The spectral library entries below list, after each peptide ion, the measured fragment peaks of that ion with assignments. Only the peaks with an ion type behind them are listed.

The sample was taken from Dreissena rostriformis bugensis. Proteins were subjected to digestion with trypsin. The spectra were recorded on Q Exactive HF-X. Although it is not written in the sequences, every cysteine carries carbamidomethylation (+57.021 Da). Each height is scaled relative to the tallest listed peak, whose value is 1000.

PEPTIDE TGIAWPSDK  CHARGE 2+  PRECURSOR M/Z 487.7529
(129.1024, 823) <y1-H2O>
(130.0866, 310) <y1-NH3>
(147.1130, 585) <y1>
(159.0763, 227) <b2>
(159.0919, 255) <imm W>
(242.1502, 801) <int. GIA>
(272.1606, 188) <b3>
(446.2247, 1000) <y4>
(632.3051, 266) <y5>
(703.3398, 345) <y6>
Conf.: 99%

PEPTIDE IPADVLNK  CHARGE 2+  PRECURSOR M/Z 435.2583
(129.1024, 274) <y1-H2O>
(130.0867, 67) <y1-NH3>
(141.1022, 182) <int. PA-CO>
(147.1129, 177) <y1>
(169.0975, 139) <int. PA>
(183.1490, 116) <a2>
(211.1441, 59) <b2>
(215.1032, 41) <int. DV>
(243.1457, 34) <y2-H2O>
(244.1293, 76) <y2-NH3>
(261.1561, 299) <y2>
(284.1238, 304) <int. PAD>
(286.1394, 114) <int. ADV>
(357.2112, 35) <y3-NH3>
(370.2060, 39) <y7-NH3^2+>
(374.2396, 179) <y3>
(378.7163, 1000) <y7^2+>
(383.1926, 324) <int. PADV>
(397.2099, 31) <b4>
(442.2283, 41) <int. DVLN>
(468.2849, 83) <a5>
(473.3091, 155) <y4>
(496.2765, 137) <b5>
(588.3348, 300) <y5>
(610.3182, 32) <int. PADVLN>
(659.3719, 517) <y6>
(739.4003, 36) <y7-NH3>
(756.4241, 350) <y7>
Conf.: 99%

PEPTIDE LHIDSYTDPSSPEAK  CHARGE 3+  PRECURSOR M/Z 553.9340
(102.0554, 193) <imm E>
(110.0716, 374) <imm H>
(129.1023, 585) <y1-H2O>
(130.0867, 165) <y1-NH3>
(136.0758, 1000) <imm Y>
(147.1129, 271) <y1>
(173.0924, 452) <int. EA-CO>
(201.0872, 330) <int. EA>
(201.1226, 153) <y2-NH3>
(218.1505, 280) <y2>
(251.1502, 515) <b2>
(358.1855, 399) <y7^2+>
(364.2347, 150) <b3>
(444.2459, 287) <y4>
(531.2737, 152) <y5>
(566.2949, 234) <b5>
(618.3091, 287) <y6>
(715.3626, 521) <y7>
Conf.: 99%

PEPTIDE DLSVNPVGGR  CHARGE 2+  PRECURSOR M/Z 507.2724
(175.1190, 511) <y1>
(201.1233, 1000) <a2>
(229.1181, 461) <b2>
(232.1402, 399) <y2>
(298.1396, 511) <b3-H2O>
(316.1500, 187) <b3>
(485.2829, 936) <y5>
(599.3251, 975) <y6>
(698.3942, 309) <y7>
(785.4259, 684) <y8>
Conf.: 99%